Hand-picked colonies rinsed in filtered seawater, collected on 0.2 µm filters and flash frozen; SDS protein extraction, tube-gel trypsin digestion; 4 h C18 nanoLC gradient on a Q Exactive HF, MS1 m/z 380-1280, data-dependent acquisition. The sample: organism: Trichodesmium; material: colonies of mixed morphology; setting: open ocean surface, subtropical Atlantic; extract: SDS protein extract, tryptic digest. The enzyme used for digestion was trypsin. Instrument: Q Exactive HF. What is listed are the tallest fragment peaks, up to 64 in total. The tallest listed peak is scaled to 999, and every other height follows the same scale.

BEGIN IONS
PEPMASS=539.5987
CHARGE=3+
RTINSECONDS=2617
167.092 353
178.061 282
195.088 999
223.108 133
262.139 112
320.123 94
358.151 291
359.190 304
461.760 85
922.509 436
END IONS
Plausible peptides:
1) GHYSSYPNRPVPDK - 90%
Chemical formula: C72H105N21O22; Calculated mass: 1615.7743 Da; Precursor mass error: -0.0 ppm; Matched intensity: 84%; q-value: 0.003; Measured neutral mass: 1615.774 Da; Cleavage: one end was not made by the enzyme; Order not shown by the fragments: G1-H2, S4-Y6, P7-V11, D13-K14
Fragment assignments: b2 (195.088), y8 (922.509), a2 (167.092), y3 (359.190), b3 (358.151), y2 (262.139), y8++ (461.760)